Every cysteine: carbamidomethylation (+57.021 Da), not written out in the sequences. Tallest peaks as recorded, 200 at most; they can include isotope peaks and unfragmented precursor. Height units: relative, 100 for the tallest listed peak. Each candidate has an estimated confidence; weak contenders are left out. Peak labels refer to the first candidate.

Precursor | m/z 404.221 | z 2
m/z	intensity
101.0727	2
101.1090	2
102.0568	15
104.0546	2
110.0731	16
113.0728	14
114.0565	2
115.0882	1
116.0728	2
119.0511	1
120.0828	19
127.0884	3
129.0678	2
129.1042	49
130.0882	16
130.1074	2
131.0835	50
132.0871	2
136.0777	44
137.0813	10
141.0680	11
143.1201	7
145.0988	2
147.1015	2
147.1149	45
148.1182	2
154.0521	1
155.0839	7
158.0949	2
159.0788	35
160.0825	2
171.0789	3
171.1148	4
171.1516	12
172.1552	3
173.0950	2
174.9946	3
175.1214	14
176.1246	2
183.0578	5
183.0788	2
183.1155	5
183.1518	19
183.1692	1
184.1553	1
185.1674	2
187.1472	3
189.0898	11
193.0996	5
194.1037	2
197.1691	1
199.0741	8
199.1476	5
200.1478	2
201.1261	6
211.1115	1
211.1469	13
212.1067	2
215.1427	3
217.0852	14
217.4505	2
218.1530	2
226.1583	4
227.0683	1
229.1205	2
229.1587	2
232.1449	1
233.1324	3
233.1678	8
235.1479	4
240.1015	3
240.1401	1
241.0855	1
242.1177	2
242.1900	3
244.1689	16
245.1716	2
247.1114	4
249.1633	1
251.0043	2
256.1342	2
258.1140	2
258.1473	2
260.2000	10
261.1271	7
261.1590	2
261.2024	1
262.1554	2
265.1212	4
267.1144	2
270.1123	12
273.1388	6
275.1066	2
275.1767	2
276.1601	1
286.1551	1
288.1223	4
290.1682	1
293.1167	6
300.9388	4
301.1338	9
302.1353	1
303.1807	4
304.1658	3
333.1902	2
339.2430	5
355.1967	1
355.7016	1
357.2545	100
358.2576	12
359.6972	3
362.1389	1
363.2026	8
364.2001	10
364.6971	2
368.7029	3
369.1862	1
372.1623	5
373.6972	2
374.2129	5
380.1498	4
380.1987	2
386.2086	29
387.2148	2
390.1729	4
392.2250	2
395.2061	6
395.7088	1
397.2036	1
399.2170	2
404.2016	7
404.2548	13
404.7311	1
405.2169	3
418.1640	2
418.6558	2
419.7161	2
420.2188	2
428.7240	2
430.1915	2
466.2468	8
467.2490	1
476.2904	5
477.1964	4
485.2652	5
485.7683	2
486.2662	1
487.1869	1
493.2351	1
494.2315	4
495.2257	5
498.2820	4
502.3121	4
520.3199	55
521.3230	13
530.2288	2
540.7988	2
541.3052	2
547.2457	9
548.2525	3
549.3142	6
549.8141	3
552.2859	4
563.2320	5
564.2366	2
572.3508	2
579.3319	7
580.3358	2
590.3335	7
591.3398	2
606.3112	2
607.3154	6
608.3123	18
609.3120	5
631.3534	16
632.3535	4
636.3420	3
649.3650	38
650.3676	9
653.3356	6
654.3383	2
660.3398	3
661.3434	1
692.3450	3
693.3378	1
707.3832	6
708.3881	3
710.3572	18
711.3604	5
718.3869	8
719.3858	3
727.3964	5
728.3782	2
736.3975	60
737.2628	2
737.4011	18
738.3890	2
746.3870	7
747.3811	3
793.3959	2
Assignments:
* 147.11 = y(1)+ +K
* 260.20 = y(2)+ +I
* 357.25 = y(3)+ +P
* 520.32 = y(4)+ +Y
* 649.37 = y(5)+ +E
* 736.40 = y(6)+ +S
* 368.70 = y(6)++
* 159.08 = b(2)+ +AS
* 288.12 = b(3)+ +E
* 129.10 = y(1)-H2O+
* 130.09 = y(1)-NH3+
* 242.19 = y(2)-H2O+
* 339.24 = y(3)-H2O+
* 502.31 = y(4)-H2O+
* 631.35 = y(5)-H2O+
* 718.39 = y(6)-H2O+
* 359.70 = y(6)-H2O++
* 141.07 = b(2)-H2O+
* 270.11 = b(3)-H2O+
* 530.23 = b(5)-H2O+
* 131.08 = a(2)+
* 183.15 = PI-CO internal
* 189.09 = SE-CO internal
* 199.07 = SE-H2O internal
* 211.15 = PI internal
* 217.09 = SE internal
* 233.13 = YP-CO internal
* 261.13 = YP internal
* 265.12 = EY-CO internal
* 275.11 = EY-H2O internal
* 293.12 = EY internal
* 362.14 = SEY-H2O internal
* 372.16 = EYP-H2O internal
* 374.21 = YPI internal
* 380.15 = SEY internal
* 390.17 = EYP internal
* 101.11 = Imm-K
* 102.06 = Imm-E
* 136.08 = Imm-Y
* 130.11 = y(1)-H2O+ iso1
* 132.09 = a(2)+ iso1
* 137.08 = Imm-Y iso1
* 148.12 = y(1)+ iso1
* 160.08 = b(2)+ iso1
* 184.16 = PI-CO internal iso1
* 261.20 = y(2)+ iso1
* 358.26 = y(3)+ iso1
* 521.32 = y(4)+ iso1
* 632.35 = y(5)-H2O+ iso1
* 650.37 = y(5)+ iso1
* 719.39 = y(6)-H2O+ iso1
* 737.40 = y(6)+ iso1
Suggested sequence: ASEYPIK (99%)
Mods: none | Calculated mass: 806.4174 Da | Matched intensity: 57% | Backbone bonds with an ion: 6 of 6 | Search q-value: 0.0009

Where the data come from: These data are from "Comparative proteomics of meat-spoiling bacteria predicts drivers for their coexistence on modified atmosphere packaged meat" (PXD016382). Recorded for this sample: material: bacterial cells; medium: meat simulation medium; time: exponential growth phase. Proteins were proteolysed with trypsin. Instrument = Q Exactive HF-X; fragmentation = HCD.